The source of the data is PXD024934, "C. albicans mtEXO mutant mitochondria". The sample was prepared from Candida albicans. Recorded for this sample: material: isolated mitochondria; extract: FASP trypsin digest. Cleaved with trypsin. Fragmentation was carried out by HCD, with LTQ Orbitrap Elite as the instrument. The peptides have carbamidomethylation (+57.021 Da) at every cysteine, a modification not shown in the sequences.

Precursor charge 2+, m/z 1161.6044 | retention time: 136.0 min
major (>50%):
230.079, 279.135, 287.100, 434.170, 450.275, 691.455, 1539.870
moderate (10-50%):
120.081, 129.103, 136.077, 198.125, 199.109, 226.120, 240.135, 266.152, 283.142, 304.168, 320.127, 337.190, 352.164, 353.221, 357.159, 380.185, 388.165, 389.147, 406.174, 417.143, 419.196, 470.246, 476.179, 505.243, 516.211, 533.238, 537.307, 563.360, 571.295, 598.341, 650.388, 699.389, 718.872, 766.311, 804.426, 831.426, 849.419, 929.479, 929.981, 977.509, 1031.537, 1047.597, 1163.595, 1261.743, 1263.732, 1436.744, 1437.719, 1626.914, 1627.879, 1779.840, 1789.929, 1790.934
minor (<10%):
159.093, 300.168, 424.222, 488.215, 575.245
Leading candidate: NDGFVYSPPAAIIKPQMITPY (near certain, 99%)
Modified residues: none | Elemental formula: C109H164N24O30S | Cleavages seen: 10 of 20 | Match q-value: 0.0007 | Species: Candida albicans | Neutral mass: 2321.194 Da | Specificity: one end was not made by the enzyme
Ions assigned: immonium F at 120.081 | immonium Y at 136.077 | internal PQ-CO at 198.125 | internal TP at 199.109 | internal PQ at 226.120 | b2 at 230.079 | internal PAA at 240.135 | internal PPA at 266.152 | y2 at 279.135 | b3 at 287.100 | internal GFV at 304.168 | internal DGF at 320.127 | internal PPAA at 337.190 | internal PAAI at 353.221 | internal PQM at 357.159 | y3 at 380.185 | a4 at 406.174 | b4-NH3 at 417.143 | internal DGFV at 419.196 | b4 at 434.170 | internal PPAAI at 450.275 | internal PQMI at 470.246 | a5 at 505.243 | b5-NH3 at 516.211 | b5 at 533.238 | internal PPAAII at 563.360 | internal PQMIT at 571.295 | b7-NH3 at 766.311 | y7 at 849.419 | y8 at 977.509 | y14 at 1539.870 | y15 at 1626.914